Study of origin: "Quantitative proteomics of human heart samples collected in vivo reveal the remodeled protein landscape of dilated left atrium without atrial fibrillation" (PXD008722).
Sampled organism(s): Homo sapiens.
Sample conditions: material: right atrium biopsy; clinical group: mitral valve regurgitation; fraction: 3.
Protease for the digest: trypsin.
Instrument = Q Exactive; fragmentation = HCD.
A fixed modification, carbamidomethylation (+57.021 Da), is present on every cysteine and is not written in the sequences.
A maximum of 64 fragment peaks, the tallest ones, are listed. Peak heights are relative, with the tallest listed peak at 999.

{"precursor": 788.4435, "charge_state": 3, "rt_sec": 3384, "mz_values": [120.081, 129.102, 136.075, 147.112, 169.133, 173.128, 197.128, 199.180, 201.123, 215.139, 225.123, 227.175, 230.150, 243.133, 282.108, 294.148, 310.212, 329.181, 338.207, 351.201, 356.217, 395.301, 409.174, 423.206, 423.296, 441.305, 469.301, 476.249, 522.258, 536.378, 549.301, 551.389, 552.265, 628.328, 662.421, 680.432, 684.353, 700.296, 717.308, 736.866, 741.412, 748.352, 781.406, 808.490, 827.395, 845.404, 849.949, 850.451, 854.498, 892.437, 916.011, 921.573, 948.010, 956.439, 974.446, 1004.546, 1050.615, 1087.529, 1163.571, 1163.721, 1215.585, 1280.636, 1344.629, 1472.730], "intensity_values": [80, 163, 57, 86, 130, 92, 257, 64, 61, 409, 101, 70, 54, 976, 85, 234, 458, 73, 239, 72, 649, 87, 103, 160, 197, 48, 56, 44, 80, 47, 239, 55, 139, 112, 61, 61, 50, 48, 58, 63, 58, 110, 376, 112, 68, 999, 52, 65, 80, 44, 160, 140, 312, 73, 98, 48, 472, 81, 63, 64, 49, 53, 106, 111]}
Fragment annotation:
845.404 y7
243.133 b2
356.217 b3
310.212 int(LPV)
215.139 a2
781.406 y7-64
948.010 y16(2+)
197.128 int(PV)
338.207 b3-18
294.148 y2
423.296 int(LLPV)
129.102 y1-18
916.011 y16-64(2+)
423.206 y7(2+)
552.265 int(PPEID)
169.133 int(PV-28)
808.490 b14(2+)
1472.730 y12
748.352 y6
1344.629 y11
409.174 y3
225.123 b2-18
974.446 y8
147.112 y1
1087.529 y9
522.258 y4
956.439 y8-18
227.175 int(LL)
827.395 y7-18
850.451 y14(2+)+i
199.180 int(LL-28)
736.866 y12(2+)
680.432 int(PVLIKE)
469.301 b4
551.389 int(PVLIK)
230.150 y2-64
1280.636 y11-64
849.949 y14(2+)
684.353 y6-64
1215.585 y10
441.305 a4
1004.546 y17(2+)
Proposed peptides:
  ELLLPVLIKEQLEPPEIDM(ox)K (confidence 99%)
PTMs: oxidation on M19
Calculated mass: 2362.3069 Da
Error: +0.7 ppm
Matched intensity: 78%
Bond coverage: 15 of 19
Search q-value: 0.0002
Organism: Homo sapiens
Neutral mass: 2362.309 Da